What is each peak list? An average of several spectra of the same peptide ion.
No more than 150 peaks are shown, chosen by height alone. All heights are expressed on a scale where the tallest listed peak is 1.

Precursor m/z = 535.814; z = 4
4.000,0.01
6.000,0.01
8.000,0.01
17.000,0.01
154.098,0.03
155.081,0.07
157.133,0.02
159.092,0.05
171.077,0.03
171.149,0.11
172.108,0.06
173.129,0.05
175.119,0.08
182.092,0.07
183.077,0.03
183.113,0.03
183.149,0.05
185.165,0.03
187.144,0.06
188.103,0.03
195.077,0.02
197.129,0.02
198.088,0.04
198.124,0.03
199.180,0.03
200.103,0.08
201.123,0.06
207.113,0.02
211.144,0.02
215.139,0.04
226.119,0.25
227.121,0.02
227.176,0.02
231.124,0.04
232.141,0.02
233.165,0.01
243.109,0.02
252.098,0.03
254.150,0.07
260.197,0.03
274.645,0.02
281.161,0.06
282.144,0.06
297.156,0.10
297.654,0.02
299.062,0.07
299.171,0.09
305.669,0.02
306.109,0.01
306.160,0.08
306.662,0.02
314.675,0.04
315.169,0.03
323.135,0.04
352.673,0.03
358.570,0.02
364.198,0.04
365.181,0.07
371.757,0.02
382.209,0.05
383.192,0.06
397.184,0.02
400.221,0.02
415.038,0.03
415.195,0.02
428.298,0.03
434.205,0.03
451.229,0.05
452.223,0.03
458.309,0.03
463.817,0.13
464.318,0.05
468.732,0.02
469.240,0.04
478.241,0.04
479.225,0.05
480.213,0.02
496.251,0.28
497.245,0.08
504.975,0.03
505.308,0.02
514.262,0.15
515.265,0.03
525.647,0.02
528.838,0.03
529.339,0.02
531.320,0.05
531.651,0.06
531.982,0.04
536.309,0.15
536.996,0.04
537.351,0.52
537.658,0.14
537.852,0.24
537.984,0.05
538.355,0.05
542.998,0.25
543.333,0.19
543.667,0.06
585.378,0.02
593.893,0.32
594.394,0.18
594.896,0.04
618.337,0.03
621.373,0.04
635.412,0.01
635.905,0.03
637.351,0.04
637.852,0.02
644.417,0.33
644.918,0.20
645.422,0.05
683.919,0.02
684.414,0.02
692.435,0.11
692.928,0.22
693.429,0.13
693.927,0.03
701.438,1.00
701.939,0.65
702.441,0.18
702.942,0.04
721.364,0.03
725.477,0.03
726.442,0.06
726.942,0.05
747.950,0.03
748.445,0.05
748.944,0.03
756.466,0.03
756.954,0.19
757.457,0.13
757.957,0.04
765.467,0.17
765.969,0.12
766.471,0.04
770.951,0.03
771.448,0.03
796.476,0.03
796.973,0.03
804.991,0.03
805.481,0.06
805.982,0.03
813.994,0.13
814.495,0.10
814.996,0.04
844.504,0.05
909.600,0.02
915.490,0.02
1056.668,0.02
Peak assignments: 175.119 y1, 232.141 y2, 458.309 y4, 371.757 y6++, 428.298 y7++, 463.817 y8++, 358.570 y9+++, 593.893 y10++, 644.417 y11++, 701.438 y12++, 765.467 y13++, 813.994 y14++, 542.998 y14+++, 200.103 b2, 299.171 b3, 400.221 b4, 514.262 b5, 725.477 y6-NH3, 909.600 y8-NH3, 1056.668 y9-NH3, 528.838 y9-NH3++, 585.378 y10-NH3++, 635.412 y11-H2O++, 635.905 y11-NH3++, 692.435 y12-H2O++, 692.928 y12-NH3++, 756.466 y13-H2O++, 756.954 y13-NH3++, 804.991 y14-H2O++, 805.481 y14-NH3++, 182.092 b2-H2O, 183.077 b2-NH3, 281.161 b3-H2O, 282.144 b3-NH3, 382.209 b4-H2O, 383.192 b4-NH3, 496.251 b5-H2O, 721.364 b7-H2O, 172.108 a2, 173.129 int VT-CO, 183.113 int VT-H2O, 187.144 int TL-CO, 197.129 int TL-H2O, 198.124 int PQ-CO, 199.180 int LI-CO, 201.123 int VT, 215.139 int TL, 226.119 int PQ, 227.176 int LI, 243.109 int QN, 297.156 int VTN-H2O, 315.169 int VTN, 227.121 int PQ M+1, 464.318 y8++ M+1, 515.265 b5 M+1, 529.339 y9-NH3++ M+1, 543.333 y14+++ M+1, 543.667 y14+++ M+2, 594.394 y10++ M+1, 594.896 y10++ M+2, 644.918 y11++ M+1, 645.422 y11++ M+2, 693.429 y12-NH3++ M+1, 693.927 y12-NH3++ M+2, 701.939 y12++ M+1, 702.441 y12++ M+2, 702.942 y12++ M+3, 757.457 y13-NH3++ M+1, 757.957 y13-NH3++ M+2, 765.969 y13++ M+1, 766.471 y13++ M+2, 805.982 y14-NH3++ M+1, 814.495 y14++ M+1, 814.996 y14++ M+2
Peptide matches:
1) QAVTNPQNTLFAIKRLIGR (0.99)
Modifications: none
Chemical formula: C95H162N30O26
Theoretical neutral mass: 2139.2277 Da
Matched intensity: 68%

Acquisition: Sample: Escherichia coli. Which fragmentation method? HCD.